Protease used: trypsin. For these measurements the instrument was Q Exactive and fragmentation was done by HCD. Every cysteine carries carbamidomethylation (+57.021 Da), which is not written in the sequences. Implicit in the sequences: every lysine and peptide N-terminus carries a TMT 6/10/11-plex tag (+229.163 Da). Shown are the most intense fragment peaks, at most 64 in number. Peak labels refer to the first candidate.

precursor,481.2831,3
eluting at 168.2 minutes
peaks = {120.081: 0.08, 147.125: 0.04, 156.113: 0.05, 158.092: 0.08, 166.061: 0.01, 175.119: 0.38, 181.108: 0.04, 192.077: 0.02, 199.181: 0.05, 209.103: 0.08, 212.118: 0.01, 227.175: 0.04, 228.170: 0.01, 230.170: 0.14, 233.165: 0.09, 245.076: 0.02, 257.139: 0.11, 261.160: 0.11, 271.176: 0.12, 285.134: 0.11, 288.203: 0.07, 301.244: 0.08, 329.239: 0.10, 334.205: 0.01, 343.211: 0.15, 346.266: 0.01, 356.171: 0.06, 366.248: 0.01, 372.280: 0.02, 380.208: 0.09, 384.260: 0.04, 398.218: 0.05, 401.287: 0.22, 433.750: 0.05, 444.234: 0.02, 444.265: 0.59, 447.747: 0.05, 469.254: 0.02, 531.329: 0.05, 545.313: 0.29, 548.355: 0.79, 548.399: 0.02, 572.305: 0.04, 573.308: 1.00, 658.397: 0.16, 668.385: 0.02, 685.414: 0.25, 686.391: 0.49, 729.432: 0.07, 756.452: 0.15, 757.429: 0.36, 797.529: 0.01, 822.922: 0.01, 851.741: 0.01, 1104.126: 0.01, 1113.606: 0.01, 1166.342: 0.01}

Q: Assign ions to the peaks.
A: imm(F) = 120.08 | y(1)-NH3 = 158.09 | y(1) = 175.12 | internal AH-CO = 181.11 | internal LL-CO = 199.18 | internal AH = 209.10 | internal LL = 227.18 | tag ion = 230.17 | internal FL-CO = 233.17 | internal DE = 245.08 | internal HF-CO = 257.14 | internal FL = 261.16 | y(2)-NH3 = 271.18 | internal HF = 285.13 | y(2) = 288.20 | a(1) = 301.24 | b(1) = 329.24 | y(5)++ = 343.21 | internal AHF = 356.17 | y(3)-NH3 = 384.26 | internal HFL = 398.22 | y(3) = 401.29 | b(2) = 444.27 | b(6)++ = 447.75 | internal LAHF = 469.25 | y(4)-NH3 = 531.33 | a(3) = 545.31 | y(4) = 548.36 | b(3) = 573.31 | a(4) = 658.40 | b(4)-H2O = 668.39 | y(5) = 685.41 | b(4) = 686.39 | a(5) = 729.43 | y(6) = 756.45 | b(5) = 757.43 | y(9) = 1113.61

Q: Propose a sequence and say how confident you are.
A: VDELAHFLLR
ID confidence: firm
Not ruled out: none close

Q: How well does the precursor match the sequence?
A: Theory gives m/z 481.2837; the error is then -1.2 ppm.

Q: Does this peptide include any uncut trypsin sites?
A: There are none.

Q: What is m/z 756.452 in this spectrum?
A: For m/z 756.452, the assignment is y(6): the last 6 residues (AHFLLR), charge 1+.